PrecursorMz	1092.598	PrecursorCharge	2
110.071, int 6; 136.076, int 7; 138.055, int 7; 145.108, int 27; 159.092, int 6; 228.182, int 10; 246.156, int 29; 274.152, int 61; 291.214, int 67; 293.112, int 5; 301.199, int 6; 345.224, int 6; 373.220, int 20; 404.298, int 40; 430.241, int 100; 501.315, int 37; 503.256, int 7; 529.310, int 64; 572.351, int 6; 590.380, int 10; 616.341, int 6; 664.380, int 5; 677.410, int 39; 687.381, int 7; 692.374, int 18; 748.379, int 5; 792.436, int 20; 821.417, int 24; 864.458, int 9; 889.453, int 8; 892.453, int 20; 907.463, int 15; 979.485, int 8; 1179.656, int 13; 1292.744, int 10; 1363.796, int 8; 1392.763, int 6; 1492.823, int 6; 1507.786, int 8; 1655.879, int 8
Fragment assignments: 291.214 -> y1 | 404.298 -> y2 | 590.380 -> y3 | 677.410 -> y4 | 792.436 -> y5 | 907.463 -> y6 | 1179.656 -> y7 | 1292.744 -> y8 | 1492.823 -> y10 | 1655.879 -> y11 | 274.152 -> b1 | 373.220 -> b2 | 430.241 -> b3 | 529.310 -> b4 | 692.374 -> b5 | 821.417 -> b6 | 892.453 -> b7 | 1392.763 -> b10 | 1507.786 -> b11 | 889.453 -> y6-18 | 246.156 -> a1 | 345.224 -> a2 | 501.315 -> a4 | 664.380 -> a5 | 864.458 -> a7 | 293.112 -> internal-YE | 503.256 -> internal-K(+144.10)DD | 572.351 -> internal-ALK(+144.10)D | 616.341 -> internal-LK(+144.10)DD | 136.076 -> imm(Y) | 159.092 -> imm(W) | 145.108 -> whole tag
Interpretation: (+144.10)-EVGVYEALK(+144.10)DDSWLK(+144.10) (99%)
Mods: an iTRAQ 4-plex tag on the N-terminus, an iTRAQ 4-plex tag on K9 and an iTRAQ 4-plex tag on K15; Chemical formula: C92[13C]9H158N21[15N]3O29; Calculated mass: 2183.1840 Da; Explained intensity: 92%; Bond coverage: 14 of 14; Protein: Malate dehydrogenase, cytoplasmic (Mdh1, P14152); Position in protein: 206-220

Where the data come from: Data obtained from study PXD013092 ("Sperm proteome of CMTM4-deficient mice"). Source organism: Mus musculus. The sample: material: sperm; itraq mix: Cmtm4 knockout and wild type. Proteins were subjected to digestion with trypsin. The data come from Q Exactive.